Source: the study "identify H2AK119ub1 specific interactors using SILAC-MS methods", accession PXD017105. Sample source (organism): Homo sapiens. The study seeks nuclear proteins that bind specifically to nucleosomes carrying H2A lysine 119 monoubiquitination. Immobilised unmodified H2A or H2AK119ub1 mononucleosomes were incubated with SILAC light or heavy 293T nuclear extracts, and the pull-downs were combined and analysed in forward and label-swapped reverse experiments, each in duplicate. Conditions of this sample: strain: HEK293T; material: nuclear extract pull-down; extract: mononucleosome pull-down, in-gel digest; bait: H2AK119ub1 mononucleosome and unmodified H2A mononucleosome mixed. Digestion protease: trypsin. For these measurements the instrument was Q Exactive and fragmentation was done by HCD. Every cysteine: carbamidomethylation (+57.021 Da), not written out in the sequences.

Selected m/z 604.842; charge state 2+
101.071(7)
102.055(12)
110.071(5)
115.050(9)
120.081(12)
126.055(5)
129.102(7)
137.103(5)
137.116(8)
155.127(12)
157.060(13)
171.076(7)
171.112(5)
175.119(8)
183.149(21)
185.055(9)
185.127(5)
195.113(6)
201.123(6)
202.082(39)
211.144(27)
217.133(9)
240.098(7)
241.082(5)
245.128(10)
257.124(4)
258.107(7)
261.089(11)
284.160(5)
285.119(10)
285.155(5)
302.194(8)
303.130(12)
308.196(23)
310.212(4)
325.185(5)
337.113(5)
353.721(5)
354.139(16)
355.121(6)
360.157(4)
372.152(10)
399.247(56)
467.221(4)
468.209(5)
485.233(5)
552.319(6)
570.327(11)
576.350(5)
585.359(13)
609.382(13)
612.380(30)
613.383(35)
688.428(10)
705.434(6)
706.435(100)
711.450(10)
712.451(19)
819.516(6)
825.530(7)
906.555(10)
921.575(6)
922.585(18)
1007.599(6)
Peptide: SNTSLPPLPFK[+8.0142], probability 0.99
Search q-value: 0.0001 | Protein: Proliferation marker protein Ki-67 (MKI67, P46013) | Location: 2987-2997 | Measured neutral mass: 1207.669 Da | Order taken from the database: S1-N2, P7-L8
Marked peaks: 706.44: y_6, 399.25: y_3, 202.08: b_2, 211.14: internal LP, 308.20: internal LPP, 183.15: internal LP-28, 609.38: y_5, 155.13: y_1, 120.08: imm(F), 303.13: b_3, 372.15: b_4-18, 906.56: y_8, 245.13: internal PF, 285.12: b_3-18, 217.13: internal PF-28, 185.06: b_2-17, 137.12: y_1-18, 302.19: y_2, 195.11: internal PP, 1007.60: y_9, 201.12: internal SL, 819.52: y_7, 552.32: y_10-18^2+, 353.72: y_6^2+, 485.23: b_5-18